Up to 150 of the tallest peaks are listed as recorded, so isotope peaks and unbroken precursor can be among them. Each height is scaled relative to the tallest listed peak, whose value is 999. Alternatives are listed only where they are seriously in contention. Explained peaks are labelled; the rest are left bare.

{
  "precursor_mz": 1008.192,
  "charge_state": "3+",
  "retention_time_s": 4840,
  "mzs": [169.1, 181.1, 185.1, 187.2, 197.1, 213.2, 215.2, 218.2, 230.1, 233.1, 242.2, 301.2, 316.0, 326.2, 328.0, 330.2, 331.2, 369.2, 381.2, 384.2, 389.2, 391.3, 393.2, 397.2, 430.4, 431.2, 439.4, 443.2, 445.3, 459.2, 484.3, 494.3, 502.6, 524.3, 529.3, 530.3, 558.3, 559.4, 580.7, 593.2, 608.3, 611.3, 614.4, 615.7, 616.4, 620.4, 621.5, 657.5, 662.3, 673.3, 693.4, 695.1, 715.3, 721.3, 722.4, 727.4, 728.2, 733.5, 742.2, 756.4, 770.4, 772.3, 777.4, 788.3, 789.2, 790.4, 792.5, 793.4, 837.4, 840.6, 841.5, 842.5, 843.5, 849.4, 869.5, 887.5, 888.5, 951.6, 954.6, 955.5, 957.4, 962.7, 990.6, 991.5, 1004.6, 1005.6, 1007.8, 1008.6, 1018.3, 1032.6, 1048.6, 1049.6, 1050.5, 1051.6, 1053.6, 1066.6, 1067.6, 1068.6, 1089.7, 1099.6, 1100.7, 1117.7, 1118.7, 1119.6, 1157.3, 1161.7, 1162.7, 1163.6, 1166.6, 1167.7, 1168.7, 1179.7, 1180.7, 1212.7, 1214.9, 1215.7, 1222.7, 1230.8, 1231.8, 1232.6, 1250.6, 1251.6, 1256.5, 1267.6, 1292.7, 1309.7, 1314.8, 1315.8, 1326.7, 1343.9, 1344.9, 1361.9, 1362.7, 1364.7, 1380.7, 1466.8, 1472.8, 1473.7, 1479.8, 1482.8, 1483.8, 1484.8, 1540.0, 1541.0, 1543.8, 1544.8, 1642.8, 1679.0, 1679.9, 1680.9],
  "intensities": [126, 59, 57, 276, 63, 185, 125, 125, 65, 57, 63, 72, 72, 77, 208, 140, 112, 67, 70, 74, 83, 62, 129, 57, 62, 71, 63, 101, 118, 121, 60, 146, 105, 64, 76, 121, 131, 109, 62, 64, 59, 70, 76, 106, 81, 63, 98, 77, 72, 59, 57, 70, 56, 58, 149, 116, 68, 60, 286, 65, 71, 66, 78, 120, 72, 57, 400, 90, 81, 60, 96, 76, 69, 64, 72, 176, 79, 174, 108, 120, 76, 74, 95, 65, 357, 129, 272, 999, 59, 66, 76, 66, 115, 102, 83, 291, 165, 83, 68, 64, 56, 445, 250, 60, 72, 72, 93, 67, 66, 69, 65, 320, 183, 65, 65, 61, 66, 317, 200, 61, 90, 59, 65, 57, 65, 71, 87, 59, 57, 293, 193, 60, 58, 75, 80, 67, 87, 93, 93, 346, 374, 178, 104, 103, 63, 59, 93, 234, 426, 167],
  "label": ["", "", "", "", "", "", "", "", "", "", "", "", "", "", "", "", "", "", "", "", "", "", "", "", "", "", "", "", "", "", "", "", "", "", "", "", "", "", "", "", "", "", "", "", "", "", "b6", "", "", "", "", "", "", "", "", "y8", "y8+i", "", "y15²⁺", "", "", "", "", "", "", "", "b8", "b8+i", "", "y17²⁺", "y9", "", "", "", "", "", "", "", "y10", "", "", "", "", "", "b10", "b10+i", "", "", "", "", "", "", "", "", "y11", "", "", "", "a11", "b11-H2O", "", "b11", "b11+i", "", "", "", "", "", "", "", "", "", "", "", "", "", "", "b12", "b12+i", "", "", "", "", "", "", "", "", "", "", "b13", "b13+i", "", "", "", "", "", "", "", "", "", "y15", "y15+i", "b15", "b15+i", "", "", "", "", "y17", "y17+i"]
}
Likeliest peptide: HIADLAGNPDLILPVPAFN(+0.98)VINGGSHAGNK, outside chance; alternatively HIADLAGNPDLILPVPAFNVIN(+0.98)GGSHAGNK, outside chance; alternatively HIADLAGNPDLILPVPAFNVINGGSHAGNK with an M+1 precursor, outside chance
Measured neutral mass: 3021.554 Da

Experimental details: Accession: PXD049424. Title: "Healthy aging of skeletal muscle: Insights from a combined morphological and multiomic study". Sample source (organism): Homo sapiens. Cryosections lysed in SDS buffer with sonication, reduced (TCEP), alkylated (IAA), S-Trap trypsin digestion; nano-LC C18 120 min gradient, DIA acquisition on Orbitrap with iRT standards; MaxQuant library-based LFQ. Experimental condition: material: skeletal muscle biopsy; clinical group: healthy (no neuromuscular disorder); extract: whole tissue protein lysate, tryptic digest. The sample was digested using trypsin. MS2 spectra: HCD, acquired on Orbitrap Fusion Lumos. Fragments were measured at unit resolution, so match them within 0.5 m/z.